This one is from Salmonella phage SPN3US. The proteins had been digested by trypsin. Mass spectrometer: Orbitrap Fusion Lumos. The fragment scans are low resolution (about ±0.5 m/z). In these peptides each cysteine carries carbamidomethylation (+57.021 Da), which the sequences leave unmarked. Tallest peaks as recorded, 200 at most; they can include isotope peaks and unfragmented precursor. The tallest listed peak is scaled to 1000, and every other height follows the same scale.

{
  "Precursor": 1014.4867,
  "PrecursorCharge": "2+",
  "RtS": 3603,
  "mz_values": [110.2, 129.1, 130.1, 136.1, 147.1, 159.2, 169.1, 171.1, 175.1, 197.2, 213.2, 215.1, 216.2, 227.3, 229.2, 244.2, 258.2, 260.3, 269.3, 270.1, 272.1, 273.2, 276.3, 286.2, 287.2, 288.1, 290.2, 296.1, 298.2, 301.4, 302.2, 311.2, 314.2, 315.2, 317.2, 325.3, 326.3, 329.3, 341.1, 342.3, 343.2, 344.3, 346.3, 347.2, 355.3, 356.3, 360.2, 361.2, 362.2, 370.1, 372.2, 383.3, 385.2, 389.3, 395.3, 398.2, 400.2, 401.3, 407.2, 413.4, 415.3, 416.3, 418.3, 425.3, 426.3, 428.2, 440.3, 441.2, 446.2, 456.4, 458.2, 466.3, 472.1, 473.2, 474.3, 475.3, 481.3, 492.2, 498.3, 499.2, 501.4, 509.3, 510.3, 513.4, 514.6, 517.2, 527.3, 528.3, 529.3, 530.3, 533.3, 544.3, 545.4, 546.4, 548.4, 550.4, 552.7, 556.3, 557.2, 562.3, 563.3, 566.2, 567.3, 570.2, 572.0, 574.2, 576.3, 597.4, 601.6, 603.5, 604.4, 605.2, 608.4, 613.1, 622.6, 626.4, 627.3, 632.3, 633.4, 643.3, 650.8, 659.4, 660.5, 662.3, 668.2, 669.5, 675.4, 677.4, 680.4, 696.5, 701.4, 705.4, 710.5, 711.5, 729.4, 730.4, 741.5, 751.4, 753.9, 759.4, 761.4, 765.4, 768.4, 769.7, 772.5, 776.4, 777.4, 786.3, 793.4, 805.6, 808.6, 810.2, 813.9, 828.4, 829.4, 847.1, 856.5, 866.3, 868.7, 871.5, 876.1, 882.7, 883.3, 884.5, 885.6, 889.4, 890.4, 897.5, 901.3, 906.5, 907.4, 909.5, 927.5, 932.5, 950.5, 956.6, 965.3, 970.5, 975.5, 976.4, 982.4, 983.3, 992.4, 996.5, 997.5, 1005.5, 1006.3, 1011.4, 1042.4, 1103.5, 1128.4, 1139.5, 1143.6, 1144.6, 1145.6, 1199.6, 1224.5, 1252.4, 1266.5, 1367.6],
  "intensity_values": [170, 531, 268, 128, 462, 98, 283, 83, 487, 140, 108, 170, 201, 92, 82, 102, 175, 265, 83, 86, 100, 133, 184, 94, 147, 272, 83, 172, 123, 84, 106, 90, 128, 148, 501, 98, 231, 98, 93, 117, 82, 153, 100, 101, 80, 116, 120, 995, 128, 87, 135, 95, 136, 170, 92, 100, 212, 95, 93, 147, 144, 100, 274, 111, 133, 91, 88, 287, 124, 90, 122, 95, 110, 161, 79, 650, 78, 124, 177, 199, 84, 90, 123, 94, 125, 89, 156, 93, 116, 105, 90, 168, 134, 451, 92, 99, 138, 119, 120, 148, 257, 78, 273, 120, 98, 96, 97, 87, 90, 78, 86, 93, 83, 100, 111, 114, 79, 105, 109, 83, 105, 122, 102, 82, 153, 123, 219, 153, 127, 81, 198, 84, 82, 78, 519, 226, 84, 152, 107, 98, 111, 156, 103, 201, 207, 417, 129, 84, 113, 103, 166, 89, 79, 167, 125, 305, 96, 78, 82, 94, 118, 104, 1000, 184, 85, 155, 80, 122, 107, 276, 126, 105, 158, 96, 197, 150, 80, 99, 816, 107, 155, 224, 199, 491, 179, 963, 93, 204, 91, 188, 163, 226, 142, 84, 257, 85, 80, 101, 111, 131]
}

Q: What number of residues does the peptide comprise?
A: Its length is 18 residues.

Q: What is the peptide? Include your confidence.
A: YGDREFDQQLTEAGTGLK
Confidence: 99%

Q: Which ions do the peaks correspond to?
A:
mz,ion
129.1,y1-H2O
147.1,y1
260.3,y2
317.2,y3
418.3,y4
475.3,y5
492.2,b4
529.3,y6-NH3
546.4,y6
675.4,y7
751.4,b6-NH3
768.4,b6
776.4,y8
777.4,y8 isotope
847.1,y15++
866.3,b7-NH3
883.3,b7
884.5,b7 isotope
889.4,y9
890.4,y9 isotope
1005.5,prec-H2O++
1011.4,b8
1139.5,b9
1145.6,y11
1224.5,a10

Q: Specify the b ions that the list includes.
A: b4, b6, b7, b8 and b9.

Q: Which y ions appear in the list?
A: y1, y2, y3, y4, y5, y6, y7, y8, y9, y11 and y15.

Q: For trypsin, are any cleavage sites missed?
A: 1 in total, after R4.